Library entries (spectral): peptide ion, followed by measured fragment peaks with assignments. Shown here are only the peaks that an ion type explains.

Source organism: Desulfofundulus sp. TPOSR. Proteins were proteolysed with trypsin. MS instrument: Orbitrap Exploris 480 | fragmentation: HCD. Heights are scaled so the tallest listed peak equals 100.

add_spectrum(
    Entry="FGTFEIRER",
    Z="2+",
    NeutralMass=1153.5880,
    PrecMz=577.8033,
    masses=[112.087, 120.081, 175.120, 177.103, 205.098, 287.178, 288.136, 306.146, 425.234, 443.238, 475.758, 504.268, 556.317, 568.799, 573.347, 685.366, 702.386, 832.436, 851.438, 933.483, 952.492, 980.492, 990.499, 1007.535],
    heights=[13, 100, 73, 12, 35, 25, 12, 19, 16, 19, 28, 29, 30, 52, 21, 37, 12, 33, 13, 19, 18, 37, 38, 11],
    ion=["imm R-17", "imm F", "y1", "a2", "b2", "y4^2+", "b3-18", "b3", "y6^2+", "y3-17", "y7^2+", "y8^2+", "y4-17", "precursor-18^2+", "y4", "y5-17", "y5", "y6-17", "b7", "y7-17", "a8", "b8", "y8-17", "y8"]
)
Confidence in the match: 99%

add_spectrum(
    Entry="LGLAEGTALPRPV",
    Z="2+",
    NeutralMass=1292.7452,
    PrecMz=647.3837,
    masses=[143.119, 171.114, 201.089, 215.140, 242.152, 284.197, 468.297, 581.385, 652.423, 753.474, 810.488, 939.533, 1010.575],
    heights=[14, 22, 14, 65, 13, 33, 55, 28, 32, 26, 100, 80, 57],
    ion=["a2", "b2", "int. AE", "y2", "int. GLA", "b3", "y4", "y5", "y6", "y7", "y8", "y9", "y10"]
)
Confidence in the match: 99%